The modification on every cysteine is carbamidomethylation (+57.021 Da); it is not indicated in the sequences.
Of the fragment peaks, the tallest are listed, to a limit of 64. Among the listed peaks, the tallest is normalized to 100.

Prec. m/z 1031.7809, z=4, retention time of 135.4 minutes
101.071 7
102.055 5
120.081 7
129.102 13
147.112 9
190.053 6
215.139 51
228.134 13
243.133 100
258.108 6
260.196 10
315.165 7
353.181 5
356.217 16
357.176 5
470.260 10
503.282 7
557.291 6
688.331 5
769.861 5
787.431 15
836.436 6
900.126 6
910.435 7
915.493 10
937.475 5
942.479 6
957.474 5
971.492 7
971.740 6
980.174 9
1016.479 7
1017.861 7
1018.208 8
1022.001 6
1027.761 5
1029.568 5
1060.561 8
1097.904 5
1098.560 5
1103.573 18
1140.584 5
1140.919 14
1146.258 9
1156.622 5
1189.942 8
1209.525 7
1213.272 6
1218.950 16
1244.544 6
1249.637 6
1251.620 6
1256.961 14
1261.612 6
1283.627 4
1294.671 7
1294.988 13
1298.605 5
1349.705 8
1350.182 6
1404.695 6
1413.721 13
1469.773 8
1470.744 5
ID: LELNSMQEQLIQAQNTLKQNEKEEQQLQGNINELK 99%
Mods: none; Precursor mass error: +2.2 ppm; Cleavages seen: 19 of 34; Protein match: Early endosome antigen 1 (EEA1, Q15075); Organism: Homo sapiens; Neutral mass: 4123.094 Da; Order not fixed by the main ion series: L1-E2, Q12-Q14, N15-Q19, N20-E23, E24-Q25, Q26-L27, G29-I31, N32-E33
Peak labels: [(147.112, "y1"), (260.196, "y2"), (503.282, "y4"), (787.431, "y7"), (915.493, "y8"), (1156.622, "y10"), (1413.721, "y12"), (957.474, "y16^2"), (1249.637, "y21^2"), (942.479, "y24^3"), (1469.773, "y25^2"), (980.174, "y25^3"), (1017.861, "y26^3"), (1060.561, "y27^3"), (1103.573, "y28^3"), (1146.258, "y29^3"), (1189.942, "y30^3"), (1218.950, "y31^3"), (1256.961, "y32^3"), (1294.671, "y33^3"), (243.133, "b2"), (356.217, "b3"), (470.260, "b4"), (557.291, "b5"), (688.331, "b6"), (129.102, "y1-H2O"), (1404.695, "y24-NH3^2"), (215.139, "a2"), (228.134, "int. LN"), (258.108, "int. QE"), (315.165, "int. LNS"), (357.176, "int. ELN"), (101.071, "imm Q"), (102.055, "imm E")]

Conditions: This sample is of Homo sapiens origin. Sample details: method: strong cation exchange fractionation; extract: strong cation exchange peptide fraction; fraction: SCX fraction 5. Enzyme: trypsin. The technique used to fragment the peptides was HCD.